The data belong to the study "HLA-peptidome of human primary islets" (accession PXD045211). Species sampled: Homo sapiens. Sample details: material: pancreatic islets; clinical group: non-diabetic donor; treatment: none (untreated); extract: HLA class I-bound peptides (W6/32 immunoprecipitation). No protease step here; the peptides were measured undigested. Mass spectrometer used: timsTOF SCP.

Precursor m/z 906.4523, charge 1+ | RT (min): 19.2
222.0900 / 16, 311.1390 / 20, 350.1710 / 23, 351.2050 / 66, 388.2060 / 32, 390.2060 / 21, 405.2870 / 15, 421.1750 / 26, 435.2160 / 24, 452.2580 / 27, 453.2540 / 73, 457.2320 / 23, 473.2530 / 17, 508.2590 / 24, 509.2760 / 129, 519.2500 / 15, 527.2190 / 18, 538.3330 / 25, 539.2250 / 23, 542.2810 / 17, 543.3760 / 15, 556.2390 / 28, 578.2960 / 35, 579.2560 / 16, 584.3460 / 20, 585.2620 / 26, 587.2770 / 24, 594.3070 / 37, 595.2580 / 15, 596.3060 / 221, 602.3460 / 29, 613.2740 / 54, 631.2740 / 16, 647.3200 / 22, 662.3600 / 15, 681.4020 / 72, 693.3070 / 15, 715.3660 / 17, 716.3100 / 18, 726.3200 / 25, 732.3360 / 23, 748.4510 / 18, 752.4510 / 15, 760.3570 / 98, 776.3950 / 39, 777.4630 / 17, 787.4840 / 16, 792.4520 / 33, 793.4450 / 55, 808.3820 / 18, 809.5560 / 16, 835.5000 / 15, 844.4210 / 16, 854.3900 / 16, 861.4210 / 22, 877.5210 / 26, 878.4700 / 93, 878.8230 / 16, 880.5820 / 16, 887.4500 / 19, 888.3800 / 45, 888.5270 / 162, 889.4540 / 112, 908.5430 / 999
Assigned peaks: 311.1390 (b2), 351.2050 (y3), 435.2160 (y4-NH3), 452.2580 (y4), 509.2760 (y5), 556.2390 (b5), 578.2960 (y6-H2O), 579.2560 (y6-NH3), 595.2580 (b6-H2O), 596.3060 (y6), 613.2740 (b6), 732.3360 (a7), 760.3570 (b7)
Shortlist:
1. FYSGTGFK (99%)
Calculated monoisotopic mass: 905.4283 Da
Explained intensity: 23%
Backbone bonds with an ion: 6 of 7
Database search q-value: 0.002
Order not fixed by the main ion series: F1-Y2